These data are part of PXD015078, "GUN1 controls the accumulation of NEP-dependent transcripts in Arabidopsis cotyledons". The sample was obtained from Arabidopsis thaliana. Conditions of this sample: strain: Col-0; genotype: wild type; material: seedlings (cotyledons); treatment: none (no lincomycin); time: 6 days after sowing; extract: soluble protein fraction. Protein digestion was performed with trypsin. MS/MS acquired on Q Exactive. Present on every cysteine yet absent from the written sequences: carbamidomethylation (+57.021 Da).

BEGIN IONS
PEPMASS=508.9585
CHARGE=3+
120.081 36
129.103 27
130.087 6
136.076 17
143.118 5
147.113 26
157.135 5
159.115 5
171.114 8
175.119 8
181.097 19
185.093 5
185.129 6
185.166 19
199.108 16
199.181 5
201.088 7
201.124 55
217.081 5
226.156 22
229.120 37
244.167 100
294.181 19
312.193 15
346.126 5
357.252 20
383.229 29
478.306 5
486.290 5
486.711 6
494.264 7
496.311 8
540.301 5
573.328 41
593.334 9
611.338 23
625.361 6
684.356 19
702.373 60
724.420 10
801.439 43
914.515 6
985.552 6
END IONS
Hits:
1. VEPTLALVESELPK - high, 99%
Chemical formula: C69H117N15O23
Calculated mass: 1523.8447 Da
Intensity explained: 83%
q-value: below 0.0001
Order not shown by the fragments: V1-E2, P3-L5
Peaks accounted for: 129.103 [y1-H2O]; 130.087 [y1-NH3]; 147.113 [y1]; 157.135 [internal-LA-CO]; 171.114 [internal-PT-CO]; 181.097 [internal-PT-H2O]; 185.129 [internal-LA]; 199.108 [internal-PT]; 201.124 [a2]; 217.081 [internal-ES]; 226.156 [y2-H2O]; 229.120 [b2]; 244.167 [y2]; 294.181 [internal-PTL-H2O]; 312.193 [internal-PTL]; 346.126 [internal-ESE]; 357.252 [y3]; 383.229 [internal-PTLA]; 486.290 [y4]; 496.311 [internal-PTLAL]; 540.301 [b5]; 573.328 [y5]; 593.334 [b6-H2O]; 611.338 [b6]; 684.356 [y6-H2O]; 702.373 [y6]; 724.420 [b7]; 801.439 [y7]; 914.515 [y8]; 985.552 [y9]